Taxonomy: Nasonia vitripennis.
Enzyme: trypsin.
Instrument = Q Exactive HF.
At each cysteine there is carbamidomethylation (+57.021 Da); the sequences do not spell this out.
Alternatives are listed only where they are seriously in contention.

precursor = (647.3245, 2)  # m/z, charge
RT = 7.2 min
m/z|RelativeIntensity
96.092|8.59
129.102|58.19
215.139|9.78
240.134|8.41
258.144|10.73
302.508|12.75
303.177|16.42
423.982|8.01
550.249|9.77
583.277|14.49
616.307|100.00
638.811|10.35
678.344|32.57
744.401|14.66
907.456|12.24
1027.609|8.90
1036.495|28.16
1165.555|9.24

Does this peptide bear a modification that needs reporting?
No.

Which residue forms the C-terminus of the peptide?
Residue: arginine (R).

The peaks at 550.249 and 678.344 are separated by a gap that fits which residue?
For a gap of 128.095, the match is lysine (K), with residue mass 128.095.

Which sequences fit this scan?
KEEYKPSEQR 0.99

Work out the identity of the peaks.
b2-18 240.134; b2 258.144; y2 303.177; b4 550.249; y9^2 583.277; y5 616.307; p-17^2 638.811; b5 678.344; y6 744.401; y7 907.456; y8 1036.495; y9 1165.555

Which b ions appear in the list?
b2, b4 and b5.

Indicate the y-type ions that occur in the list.
y2, y5, y6, y7, y8 and y9.

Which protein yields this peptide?
Large ribosomal subunit protein eL6 (A0A7M7QWL5), residues 219 to 228.

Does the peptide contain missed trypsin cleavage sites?
The peptide has 1, after K1.